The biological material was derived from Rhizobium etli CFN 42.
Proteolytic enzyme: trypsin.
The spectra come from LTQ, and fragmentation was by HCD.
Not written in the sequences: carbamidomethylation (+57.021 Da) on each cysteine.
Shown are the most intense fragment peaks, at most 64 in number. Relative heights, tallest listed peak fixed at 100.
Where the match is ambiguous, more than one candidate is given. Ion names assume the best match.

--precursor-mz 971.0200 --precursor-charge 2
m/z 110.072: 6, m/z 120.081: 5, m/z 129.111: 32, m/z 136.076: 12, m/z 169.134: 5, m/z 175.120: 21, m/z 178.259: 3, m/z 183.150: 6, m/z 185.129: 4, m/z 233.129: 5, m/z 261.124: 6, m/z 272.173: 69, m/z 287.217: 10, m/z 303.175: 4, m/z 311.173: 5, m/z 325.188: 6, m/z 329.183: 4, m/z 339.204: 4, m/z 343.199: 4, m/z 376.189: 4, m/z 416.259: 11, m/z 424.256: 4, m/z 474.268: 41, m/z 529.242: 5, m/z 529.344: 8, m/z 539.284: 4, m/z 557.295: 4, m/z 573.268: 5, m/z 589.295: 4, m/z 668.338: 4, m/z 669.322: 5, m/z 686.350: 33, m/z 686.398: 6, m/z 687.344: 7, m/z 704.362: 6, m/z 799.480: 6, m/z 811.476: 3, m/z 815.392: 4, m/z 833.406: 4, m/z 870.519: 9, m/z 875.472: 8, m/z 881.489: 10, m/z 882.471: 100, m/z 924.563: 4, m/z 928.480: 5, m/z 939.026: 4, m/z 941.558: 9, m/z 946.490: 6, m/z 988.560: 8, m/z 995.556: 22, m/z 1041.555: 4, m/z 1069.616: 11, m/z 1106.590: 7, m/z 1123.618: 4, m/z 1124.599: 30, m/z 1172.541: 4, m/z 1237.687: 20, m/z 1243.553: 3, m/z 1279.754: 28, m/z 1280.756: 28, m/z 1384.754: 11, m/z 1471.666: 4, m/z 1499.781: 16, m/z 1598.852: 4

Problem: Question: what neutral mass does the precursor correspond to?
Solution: It is 1940.025 Da, since (m/z − 1.00728) × 2 gives that value.

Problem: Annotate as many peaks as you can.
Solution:
* 175.120 = y_1
* 474.268 = y_4
* 589.295 = y_5
* 686.350 = y_6
* 882.471 = y_8
* 995.556 = y_9
* 1124.599 = y_10
* 1237.687 = y_11
* 1384.754 = y_12
* 1499.781 = y_13
* 1598.852 = y_14
* 185.129 = b_2
* 343.199 = b_4
* 557.295 = b_6
* 704.362 = b_7
* 946.490 = b_9
* 668.338 = y_6-H2O
* 669.322 = y_6-NH3
* 1106.590 = y_10-H2O
* 325.188 = b_4-H2O
* 424.256 = b_5-H2O
* 539.284 = b_6-H2O
* 928.480 = b_9-H2O
* 329.183 = internal-AGTV
* 376.189 = internal-DFI
* 120.081 = imm F

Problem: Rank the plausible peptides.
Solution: IAGTVDFIEIPVPN[Deamidated]AVER 98%

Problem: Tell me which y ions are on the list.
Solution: y1, y4, y5, y6, y8, y9, y10, y11, y12, y13 and y14.

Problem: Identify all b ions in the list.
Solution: b2, b4, b6, b7 and b9.